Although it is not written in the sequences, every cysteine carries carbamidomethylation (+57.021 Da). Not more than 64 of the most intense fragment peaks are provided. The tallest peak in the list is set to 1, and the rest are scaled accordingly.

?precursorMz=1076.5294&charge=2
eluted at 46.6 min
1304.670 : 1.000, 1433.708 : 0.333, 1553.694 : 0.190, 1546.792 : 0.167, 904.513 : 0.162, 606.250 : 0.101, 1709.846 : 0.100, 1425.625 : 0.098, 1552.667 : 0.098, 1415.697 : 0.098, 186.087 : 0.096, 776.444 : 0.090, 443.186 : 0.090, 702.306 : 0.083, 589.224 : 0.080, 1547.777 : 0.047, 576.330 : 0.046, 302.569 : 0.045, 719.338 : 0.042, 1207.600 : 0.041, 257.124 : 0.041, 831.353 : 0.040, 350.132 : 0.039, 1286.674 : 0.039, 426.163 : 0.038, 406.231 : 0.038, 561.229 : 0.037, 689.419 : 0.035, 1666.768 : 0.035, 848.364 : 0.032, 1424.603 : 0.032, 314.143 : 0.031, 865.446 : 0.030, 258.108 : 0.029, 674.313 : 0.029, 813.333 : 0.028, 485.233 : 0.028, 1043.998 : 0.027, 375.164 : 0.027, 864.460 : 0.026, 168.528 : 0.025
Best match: NAAGEYIEPSTDGASLGLSTAK, probability 99%
PTMs: none
Formula: C91H146N24O36
Monoisotopic mass: 2151.0332 Da
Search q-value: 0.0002
Organism: Frankia alni
Neutral mass: 2151.044 Da
Order taken from the database: N1-A2, S10-D12, G13-A14, G17-L18, S19-K22
Annotated peaks:
* 1304.670 = y14
* 1433.708 = y15
* 1546.792 = y16
* 904.513 = y10
* 606.250 = b6
* 1709.846 = y17
* 1415.697 = y15-H2O
* 186.087 = b2
* 776.444 = y8
* 443.186 = b5
* 702.306 = b7-NH3
* 589.224 = b6-NH3
* 576.330 = y6
* 719.338 = b7
* 1207.600 = y13
* 257.124 = b3
* 831.353 = b8-NH3
* 350.132 = internal GEY
* 1286.674 = y14-H2O
* 426.163 = b5-NH3
* 406.231 = y4
* 689.419 = y7
* 848.364 = b8
* 314.143 = b4
* 258.108 = internal AGE

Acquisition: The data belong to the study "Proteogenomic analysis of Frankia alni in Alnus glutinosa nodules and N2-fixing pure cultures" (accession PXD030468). The sample was prepared from Frankia alni. The sample: strain: ACN14a. Cleaved with trypsin. The instrument was Q Exactive HF.